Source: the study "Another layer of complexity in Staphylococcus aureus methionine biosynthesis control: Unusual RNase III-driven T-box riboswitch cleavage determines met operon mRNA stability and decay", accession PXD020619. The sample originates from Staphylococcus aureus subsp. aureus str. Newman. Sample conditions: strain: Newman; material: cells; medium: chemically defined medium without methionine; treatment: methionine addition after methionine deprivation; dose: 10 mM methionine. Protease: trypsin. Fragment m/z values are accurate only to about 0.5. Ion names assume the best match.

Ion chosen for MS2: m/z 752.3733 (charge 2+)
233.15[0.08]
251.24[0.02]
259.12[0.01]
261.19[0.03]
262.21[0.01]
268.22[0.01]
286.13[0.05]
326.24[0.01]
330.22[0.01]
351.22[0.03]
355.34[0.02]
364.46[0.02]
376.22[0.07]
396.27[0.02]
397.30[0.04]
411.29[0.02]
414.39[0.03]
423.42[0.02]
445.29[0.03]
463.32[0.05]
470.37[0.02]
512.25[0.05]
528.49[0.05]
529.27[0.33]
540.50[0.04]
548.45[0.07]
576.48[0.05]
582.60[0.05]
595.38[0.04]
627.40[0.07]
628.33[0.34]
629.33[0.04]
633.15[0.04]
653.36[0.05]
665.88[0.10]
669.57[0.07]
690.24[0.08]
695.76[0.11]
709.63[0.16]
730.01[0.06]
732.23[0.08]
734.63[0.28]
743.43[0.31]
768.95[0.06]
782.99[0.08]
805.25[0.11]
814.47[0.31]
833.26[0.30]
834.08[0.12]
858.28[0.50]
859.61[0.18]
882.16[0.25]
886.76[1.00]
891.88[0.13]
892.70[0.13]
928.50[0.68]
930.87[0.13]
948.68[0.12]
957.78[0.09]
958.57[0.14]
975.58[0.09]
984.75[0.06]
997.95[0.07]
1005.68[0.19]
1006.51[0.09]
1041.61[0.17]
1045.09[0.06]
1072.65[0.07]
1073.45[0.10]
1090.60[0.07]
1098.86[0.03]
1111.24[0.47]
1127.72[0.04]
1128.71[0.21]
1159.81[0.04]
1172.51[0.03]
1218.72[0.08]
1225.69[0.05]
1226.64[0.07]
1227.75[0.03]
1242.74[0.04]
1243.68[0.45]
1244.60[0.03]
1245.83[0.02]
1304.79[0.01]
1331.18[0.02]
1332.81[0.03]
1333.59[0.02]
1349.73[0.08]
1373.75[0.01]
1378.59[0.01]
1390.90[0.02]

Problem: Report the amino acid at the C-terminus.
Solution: Lysine (K)

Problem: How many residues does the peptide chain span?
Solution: Residue count: 12.

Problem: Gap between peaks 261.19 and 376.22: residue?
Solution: Gap 115.03: aspartate (D), residue mass 115.03.

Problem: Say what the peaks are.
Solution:
928.50	y7
1243.68	y10
628.33	y5
529.27	y4
814.47	y6
743.43	precursor-H2O 2+
1128.71	y9
1041.61	y8
958.57	b8-NH3
695.76	y11 2+
1073.45	b9-NH3
975.58	b8
233.15	a2
1218.72	b10
1349.73	b11
376.22	b3
1072.65	b9-H2O
1090.60	b9
548.45	a5
1226.64	y10-NH3
286.13	y2
576.48	b5
512.25	y4-NH3
463.32	b4
1225.69	y10-H2O
397.30	y3-NH3
629.33	y5 13C
445.29	b4-H2O
1227.75	y10-NH3 13C
1244.60	y10 13C
261.19	b2
414.39	y3
396.27	y3-H2O
268.22	y2-H2O

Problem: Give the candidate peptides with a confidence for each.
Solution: IFDSLNWVDQMK[Label:13C(6)15N(2)] (confident)

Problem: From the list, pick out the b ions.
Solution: b2, b3, b4, b5, b8, b9, b10 and b11.

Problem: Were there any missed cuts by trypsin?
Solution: Count: 0.

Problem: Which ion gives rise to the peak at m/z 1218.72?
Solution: The m/z 1218.72 peak is b10, meaning the first 10 residues (IFDSLNWVDQ), charge 1+.